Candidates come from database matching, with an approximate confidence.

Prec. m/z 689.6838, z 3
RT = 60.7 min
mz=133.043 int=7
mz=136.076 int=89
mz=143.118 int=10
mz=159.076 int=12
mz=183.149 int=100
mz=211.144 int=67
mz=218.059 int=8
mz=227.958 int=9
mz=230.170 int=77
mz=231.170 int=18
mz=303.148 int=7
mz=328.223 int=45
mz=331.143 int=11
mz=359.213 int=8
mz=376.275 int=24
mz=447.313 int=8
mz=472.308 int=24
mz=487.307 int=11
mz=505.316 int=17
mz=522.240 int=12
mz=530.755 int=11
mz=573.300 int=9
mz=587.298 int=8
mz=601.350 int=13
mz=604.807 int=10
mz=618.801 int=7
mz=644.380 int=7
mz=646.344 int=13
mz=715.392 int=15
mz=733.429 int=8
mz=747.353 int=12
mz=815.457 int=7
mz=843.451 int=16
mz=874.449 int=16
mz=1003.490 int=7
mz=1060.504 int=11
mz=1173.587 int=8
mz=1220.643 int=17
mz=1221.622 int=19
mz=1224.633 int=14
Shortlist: {"NK[TMT6plex]ENQC[Carbamidomethyl]GIASASSYPLV": 0.99}
PTMs: a TMT 6/10/11-plex tag on K2 and carbamidomethylation on C6 | Monoisotopic mass: 2066.0305 Da | Precursor error: -0.5 ppm | Matched intensity: 48% | Bonds covered: 9 of 16 | Precursor neutral mass: 2066.030 Da
Annotated peaks: 133.043 -> Imm-C(cam), 136.076 -> Imm-Y, 230.170 -> whole tag, 231.170 -> y2, 328.223 -> y3, 331.143 -> internal C[Carbamidomethyl]GI, 472.308 -> b2, 522.240 -> b7-NH3^2, 530.755 -> b7^2, 587.298 -> b8^2, 601.350 -> b3, 715.392 -> b4, 815.457 -> a5, 843.451 -> b5, 1003.490 -> b6, 1060.504 -> b7, 1173.587 -> b8

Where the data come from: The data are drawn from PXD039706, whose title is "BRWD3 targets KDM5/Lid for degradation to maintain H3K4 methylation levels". Species of origin: Drosophila melanogaster. Experimental condition: material: embryos; time: 18-24 h after egg laying; extract: anti-HA immunoprecipitation; mixed conditions: BRWD3-HA IP and Oregon-R control IP, 3 replicates each. Cleaved with trypsin. Acquisition details: instrument Orbitrap Fusion, fragmentation HCD.